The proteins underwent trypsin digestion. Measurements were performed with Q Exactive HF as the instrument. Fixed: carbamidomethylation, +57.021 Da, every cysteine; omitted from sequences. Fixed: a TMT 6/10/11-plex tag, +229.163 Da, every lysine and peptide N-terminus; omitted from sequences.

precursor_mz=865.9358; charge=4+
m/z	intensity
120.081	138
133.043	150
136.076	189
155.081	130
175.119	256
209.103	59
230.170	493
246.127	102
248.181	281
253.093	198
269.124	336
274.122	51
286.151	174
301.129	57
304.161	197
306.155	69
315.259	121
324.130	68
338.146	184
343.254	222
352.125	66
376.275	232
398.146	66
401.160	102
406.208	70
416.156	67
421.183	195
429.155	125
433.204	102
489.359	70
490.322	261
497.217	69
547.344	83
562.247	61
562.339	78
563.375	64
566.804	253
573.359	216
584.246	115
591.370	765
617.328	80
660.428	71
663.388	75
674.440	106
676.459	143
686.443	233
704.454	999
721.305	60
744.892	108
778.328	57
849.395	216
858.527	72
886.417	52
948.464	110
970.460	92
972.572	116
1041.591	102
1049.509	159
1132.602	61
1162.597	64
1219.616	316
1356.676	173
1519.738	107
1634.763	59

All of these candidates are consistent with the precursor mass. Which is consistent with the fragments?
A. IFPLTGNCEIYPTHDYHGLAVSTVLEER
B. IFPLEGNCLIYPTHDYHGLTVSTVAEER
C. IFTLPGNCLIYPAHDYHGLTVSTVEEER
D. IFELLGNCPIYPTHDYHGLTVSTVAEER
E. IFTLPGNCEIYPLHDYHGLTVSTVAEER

Pick C, IFTLPGNCLIYPAHDYHGLTVSTVEEER.

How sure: 0.90
Identified fragments: 704.454 is b4 | 591.370 is b3 | 230.170 is intact tag | 269.124 is internal PGN | 1219.616 is y11 | 490.322 is b2 | 175.119 is y1 | 686.443 is b4-H2O | 343.254 is b1 | 573.359 is b3-H2O | 849.395 is y7 | 253.093 is internal HD | 304.161 is y2 | 421.183 is internal PAHD | 136.076 is immonium Y | 286.151 is y2-H2O | 1356.676 is y12 | 1049.509 is y9 | 133.043 is immonium C(cam) | 676.459 is a4 | 120.081 is immonium F | 155.081 is internal PG | 429.155 is internal PGNC | 315.259 is a1 | 972.572 is b7 | 584.246 is internal PAHDY | 948.464 is y8 | 1519.738 is y13 | 246.127 is internal CL-CO | 433.204 is y3 | 970.460 is y17^2 | 858.527 is b6 | 306.155 is internal PAH | 324.130 is internal AHD | 416.156 is internal HDY | 563.375 is a3 | 1162.597 is y10 | 1132.602 is b8 | 562.247 is y4 | 721.305 is internal PAHDYH | 1634.763 is y14 | 209.103 is internal AH | 301.129 is internal YH | 886.417 is y15^2 | 274.122 is internal CL